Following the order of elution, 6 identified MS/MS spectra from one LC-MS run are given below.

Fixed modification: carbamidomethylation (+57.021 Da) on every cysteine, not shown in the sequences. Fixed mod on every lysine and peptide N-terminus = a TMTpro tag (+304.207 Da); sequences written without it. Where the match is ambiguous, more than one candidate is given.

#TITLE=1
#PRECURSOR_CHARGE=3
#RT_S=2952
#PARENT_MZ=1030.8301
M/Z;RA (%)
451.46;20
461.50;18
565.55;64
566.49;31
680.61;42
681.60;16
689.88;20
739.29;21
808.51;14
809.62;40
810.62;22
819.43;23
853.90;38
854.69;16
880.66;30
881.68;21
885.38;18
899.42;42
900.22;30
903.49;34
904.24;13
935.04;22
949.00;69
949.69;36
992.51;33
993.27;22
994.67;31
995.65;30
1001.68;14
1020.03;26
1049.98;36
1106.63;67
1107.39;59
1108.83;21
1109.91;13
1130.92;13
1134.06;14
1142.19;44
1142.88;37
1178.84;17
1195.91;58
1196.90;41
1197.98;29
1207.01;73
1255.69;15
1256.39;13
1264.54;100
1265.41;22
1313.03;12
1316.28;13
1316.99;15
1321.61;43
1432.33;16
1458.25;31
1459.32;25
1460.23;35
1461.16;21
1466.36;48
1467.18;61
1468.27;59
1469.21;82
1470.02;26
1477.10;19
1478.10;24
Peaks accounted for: {"451.46": "y1+", "565.55": "y2+", "680.61": "y3+", "809.62": "y4+", "880.66": "y5+", "994.67": "y6+", "1108.83": "y7+", "1195.91": "y8+", "461.50": "b1+", "1001.68": "b6+", "1130.92": "b7+", "739.29": "b10++", "566.49": "y2+ isotope", "681.60": "y3+ isotope", "810.62": "y4+ isotope", "881.68": "y5+ isotope", "1109.91": "y7+ isotope", "1196.90": "y8+ isotope"}
Likeliest peptide: RPIGSWECSVCCVSNNAEDNK
P(correct): 0.99
Could also be: n/a
Molecular formula: C115[13C]14H206N34[15N]4O43S3 | Mass error: +2.3 ppm | Share of listed intensity explained: 25% | Backbone bonds with an ion: 12 of 20 | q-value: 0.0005 | Protein: Nuclear pore complex protein Nup153 (NUP153, P49790) | Taxon: Homo sapiens | Neutral mass: 3089.468 Da

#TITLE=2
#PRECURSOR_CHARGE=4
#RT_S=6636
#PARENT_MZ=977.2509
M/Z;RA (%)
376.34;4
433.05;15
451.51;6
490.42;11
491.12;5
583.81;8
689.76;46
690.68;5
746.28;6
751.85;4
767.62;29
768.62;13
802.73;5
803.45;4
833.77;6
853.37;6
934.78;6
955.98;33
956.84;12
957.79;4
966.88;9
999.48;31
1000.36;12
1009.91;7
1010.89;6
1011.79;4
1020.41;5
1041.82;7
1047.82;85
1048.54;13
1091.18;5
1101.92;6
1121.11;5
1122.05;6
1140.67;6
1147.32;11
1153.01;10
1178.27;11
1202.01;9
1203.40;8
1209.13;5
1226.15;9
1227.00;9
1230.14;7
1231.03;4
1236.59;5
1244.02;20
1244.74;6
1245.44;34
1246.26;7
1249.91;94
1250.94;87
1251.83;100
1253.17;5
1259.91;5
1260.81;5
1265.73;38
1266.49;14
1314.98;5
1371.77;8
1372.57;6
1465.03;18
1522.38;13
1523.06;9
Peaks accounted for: {"433.05": "y4++", "490.42": "y5++", "751.85": "y10++", "966.88": "y21+++", "376.34": "b1+", "767.62": "b4+", "689.76": "b9++", "934.78": "b13++", "999.48": "b14++", "1047.82": "b15++", "1121.11": "b16++", "1253.17": "b18++", "1202.01": "b25+++", "768.62": "b4+ isotope"}
Likeliest peptide: AIYDIERPDLITYEPFYTSGYDDKQER
P(correct): 0.99
Could also be: n/a
Molecular formula: C165[13C]14H267N37[15N]4O56 | Mass error: +2.3 ppm | Share of listed intensity explained: 27% | Backbone bonds with an ion: 13 of 26 | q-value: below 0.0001 | Protein: Actin-binding LIM protein 1 (ABLIM1, O14639) | Taxon: Homo sapiens | Neutral mass: 3904.974 Da

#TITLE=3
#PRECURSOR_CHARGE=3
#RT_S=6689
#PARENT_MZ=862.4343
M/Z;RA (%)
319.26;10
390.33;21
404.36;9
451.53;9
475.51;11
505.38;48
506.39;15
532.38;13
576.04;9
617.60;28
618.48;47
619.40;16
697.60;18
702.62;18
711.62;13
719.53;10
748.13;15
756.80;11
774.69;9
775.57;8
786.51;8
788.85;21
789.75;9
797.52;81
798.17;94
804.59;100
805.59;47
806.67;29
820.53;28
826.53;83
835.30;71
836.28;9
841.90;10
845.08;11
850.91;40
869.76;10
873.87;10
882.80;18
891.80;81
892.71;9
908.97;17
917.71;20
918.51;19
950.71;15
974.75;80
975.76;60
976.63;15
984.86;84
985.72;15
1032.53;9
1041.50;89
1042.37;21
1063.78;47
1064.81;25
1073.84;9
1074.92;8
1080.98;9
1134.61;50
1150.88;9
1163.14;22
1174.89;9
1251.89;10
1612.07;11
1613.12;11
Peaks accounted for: {"319.26": "y3+", "390.33": "y4+", "505.38": "y5+", "618.48": "y6+", "804.59": "y7+", "917.71": "y8+", "974.75": "y9+", "1073.84": "y10+", "1174.89": "y11+", "475.51": "b2+", "950.71": "b7+", "1063.78": "b8+", "1150.88": "b9+", "1251.89": "b10+", "1612.07": "b13+", "835.30": "b14++", "891.80": "b15++", "984.86": "b16++", "1041.50": "b17++", "786.51": "y7-H2O+", "697.60": "b11-H2O++", "748.13": "b12-H2O++", "797.52": "b13-H2O++", "882.80": "b15-H2O++", "506.39": "y5+ isotope", "619.40": "y6+ isotope", "805.59": "y7+ isotope", "975.76": "y9+ isotope", "1064.81": "b8+ isotope", "1613.12": "b13+ isotope"}
Likeliest peptide: VASEDSGLSTCTVGLWIDAGSR
P(correct): 0.99
Could also be: n/a
Molecular formula: C103[13C]7H178N28[15N]2O39S | Mass error: +1.8 ppm | Share of listed intensity explained: 61% | Backbone bonds with an ion: 14 of 21 | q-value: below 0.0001 | Protein: Mitochondrial-processing peptidase subunit beta (PMPCB, O75439) | Taxon: Homo sapiens | Neutral mass: 2584.281 Da

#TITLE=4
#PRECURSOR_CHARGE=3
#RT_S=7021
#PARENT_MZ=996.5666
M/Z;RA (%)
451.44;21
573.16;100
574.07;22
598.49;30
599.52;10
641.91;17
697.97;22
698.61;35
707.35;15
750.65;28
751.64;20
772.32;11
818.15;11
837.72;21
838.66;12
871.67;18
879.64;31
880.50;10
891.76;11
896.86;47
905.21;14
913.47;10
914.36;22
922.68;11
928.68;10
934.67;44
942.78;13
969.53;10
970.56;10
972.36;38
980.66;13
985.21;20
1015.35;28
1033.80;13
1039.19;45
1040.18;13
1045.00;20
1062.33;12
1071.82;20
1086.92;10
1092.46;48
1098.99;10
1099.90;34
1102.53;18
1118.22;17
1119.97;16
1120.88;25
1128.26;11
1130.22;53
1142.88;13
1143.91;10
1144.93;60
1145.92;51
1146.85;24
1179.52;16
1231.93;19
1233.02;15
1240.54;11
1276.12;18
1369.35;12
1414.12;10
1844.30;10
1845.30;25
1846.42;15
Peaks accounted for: {"451.44": "y1+", "750.65": "y4+", "837.72": "y5+", "1144.93": "y8+", "573.16": "y8++", "1231.93": "y9+", "707.35": "b11++", "1844.30": "b15+", "922.68": "b15++", "1119.97": "b19++", "871.67": "a6+", "838.66": "y5+ isotope", "1145.92": "y8+ isotope", "1233.02": "y9+ isotope"}
Likeliest peptide: TPSPLVLEGTIEQSSPPLSPTTK
P(correct): 0.90
Could also be: n/a
Molecular formula: C121[13C]14H225N27[15N]4O43 | Mass error: +1.9 ppm | Share of listed intensity explained: 28% | Backbone bonds with an ion: 6 of 22 | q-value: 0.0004 | Protein: Lymphocyte-specific protein 1 (LSP1, P33241) | Taxon: Homo sapiens | Neutral mass: 2986.678 Da

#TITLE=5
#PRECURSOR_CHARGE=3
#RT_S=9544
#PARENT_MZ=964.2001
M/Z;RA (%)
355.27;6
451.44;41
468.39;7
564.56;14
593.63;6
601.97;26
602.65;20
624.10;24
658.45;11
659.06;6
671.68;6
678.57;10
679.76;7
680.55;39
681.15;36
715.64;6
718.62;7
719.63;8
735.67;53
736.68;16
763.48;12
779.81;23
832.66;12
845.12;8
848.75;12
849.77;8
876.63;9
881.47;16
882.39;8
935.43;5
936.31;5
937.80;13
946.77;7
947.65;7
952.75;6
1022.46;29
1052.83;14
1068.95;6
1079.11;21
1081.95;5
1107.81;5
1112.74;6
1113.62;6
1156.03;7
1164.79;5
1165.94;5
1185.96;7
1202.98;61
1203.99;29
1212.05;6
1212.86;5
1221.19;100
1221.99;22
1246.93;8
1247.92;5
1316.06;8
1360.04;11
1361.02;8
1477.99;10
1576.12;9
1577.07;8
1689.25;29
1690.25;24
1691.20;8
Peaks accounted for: {"451.44": "y1+", "564.56": "y2+", "678.57": "y3+", "735.67": "y4+", "848.75": "y5+", "1202.98": "y8+", "601.97": "y8++", "1316.06": "y9+", "719.63": "b3+", "832.66": "b4+", "947.65": "b5+", "1246.93": "b8+", "624.10": "b8++", "1360.04": "b9+", "680.55": "b9++", "845.12": "b12++", "1022.46": "b15++", "718.62": "y4-NH3+", "779.81": "b11-H2O++", "1212.05": "b19-H2O++", "736.68": "y4+ isotope", "1203.99": "y8+ isotope", "1247.92": "b8+ isotope", "1361.02": "b9+ isotope"}
Likeliest peptide: DLWLDGNQLSELPQEIGNLK
P(correct): 0.99
Could also be: n/a
Molecular formula: C117[13C]14H210N28[15N]4O40 | Mass error: +1.8 ppm | Share of listed intensity explained: 48% | Backbone bonds with an ion: 12 of 19 | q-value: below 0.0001 | Protein: Leucine-rich repeat-containing protein 1 (LRRC1, Q9BTT6) | Taxon: Homo sapiens | Neutral mass: 2889.578 Da

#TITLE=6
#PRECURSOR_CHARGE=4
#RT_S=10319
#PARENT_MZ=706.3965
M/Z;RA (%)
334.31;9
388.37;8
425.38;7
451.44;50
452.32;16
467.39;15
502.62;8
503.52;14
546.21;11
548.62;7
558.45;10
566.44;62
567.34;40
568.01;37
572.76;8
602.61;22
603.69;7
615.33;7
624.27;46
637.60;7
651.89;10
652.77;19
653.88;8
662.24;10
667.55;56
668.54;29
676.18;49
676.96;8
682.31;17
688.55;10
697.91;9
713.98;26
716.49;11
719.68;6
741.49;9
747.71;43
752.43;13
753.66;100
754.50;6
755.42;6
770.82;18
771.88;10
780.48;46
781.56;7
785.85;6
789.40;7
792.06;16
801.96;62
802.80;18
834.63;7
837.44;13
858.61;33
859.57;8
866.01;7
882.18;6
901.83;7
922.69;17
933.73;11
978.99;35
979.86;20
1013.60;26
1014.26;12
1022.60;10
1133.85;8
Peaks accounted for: {"451.44": "y1+", "566.44": "y2+", "667.55": "y3+", "334.31": "y3++", "780.48": "y4+", "789.40": "y11++", "933.73": "b5+", "1133.85": "b7+", "978.99": "b14++", "452.32": "y1+ isotope", "668.54": "y3+ isotope", "781.56": "y4+ isotope"}
Likeliest peptide: LQEEEAELQQVLQLSLTDK
P(correct): 0.90
Could also be: n/a
Molecular formula: C111[13C]14H210N26[15N]4O42 | Mass error: -0.0 ppm | Share of listed intensity explained: 27% | Backbone bonds with an ion: 8 of 18 | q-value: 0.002 | Protein: Ankyrin repeat domain-containing protein 13A (ANKRD13A, Q8IZ07) | Taxon: Homo sapiens | Neutral mass: 2821.557 Da

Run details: Source species: Homo sapiens. The sample: strain: Ramos; material: cells. Digestion: trypsin. Fragmentation method: CID. Low-resolution MS/MS; allow 0.5 m/z on fragment masses.